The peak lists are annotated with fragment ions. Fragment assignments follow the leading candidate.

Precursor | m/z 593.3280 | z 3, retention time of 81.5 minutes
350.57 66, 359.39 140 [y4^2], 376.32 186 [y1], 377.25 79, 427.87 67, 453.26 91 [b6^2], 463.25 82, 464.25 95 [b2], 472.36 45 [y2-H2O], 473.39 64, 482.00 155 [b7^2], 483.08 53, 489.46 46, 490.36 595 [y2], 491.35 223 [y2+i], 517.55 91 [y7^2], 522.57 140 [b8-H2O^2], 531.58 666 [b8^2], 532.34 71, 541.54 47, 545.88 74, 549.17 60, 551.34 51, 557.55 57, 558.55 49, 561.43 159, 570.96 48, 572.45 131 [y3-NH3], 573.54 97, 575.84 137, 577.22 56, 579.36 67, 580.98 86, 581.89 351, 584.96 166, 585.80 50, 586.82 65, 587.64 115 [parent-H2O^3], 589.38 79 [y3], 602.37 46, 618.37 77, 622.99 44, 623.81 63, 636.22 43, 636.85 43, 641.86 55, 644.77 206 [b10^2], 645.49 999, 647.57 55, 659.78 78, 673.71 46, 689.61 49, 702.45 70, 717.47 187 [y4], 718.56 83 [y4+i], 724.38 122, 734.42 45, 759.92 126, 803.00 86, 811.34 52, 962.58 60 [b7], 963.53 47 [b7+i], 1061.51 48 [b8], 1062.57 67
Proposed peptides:
- [TMT6plex]-FSPPSC[Carbamidomethyl]GVQVNK[TMT6plex] - 99%
Modifications: a TMT 6/10/11-plex tag on the N-terminus, carbamidomethylation on C6 and a TMT 6/10/11-plex tag on K12
Precursor error: +1.3 ppm
Bonds covered: 8 of 11
From protein: UDP-GalNAc:beta-1,3-N-acetylgalactosaminyltransferase 2 (B3GALNT2, Q8NCR0)
Protein positions: 193-204
Observed mass: 1776.962 Da
Stretches of unproven order: F1-S2, P3-S5

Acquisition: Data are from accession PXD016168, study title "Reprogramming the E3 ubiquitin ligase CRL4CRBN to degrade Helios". The sample material stems from Homo sapiens. Sample details: run type: fraction series; strain: Jurkat; material: cells; health: T-cell acute lymphoblastic leukemia cell line; time: 4 hours; tmt channels: vehicle (DMSO) x3, ALV1 1 µM, ALV2 1 µM; fraction: 10. The enzyme used for digestion was trypsin. Fragmentation by CID; spectra measured on Orbitrap Fusion Lumos. Fragment tolerance: 0.5 m/z.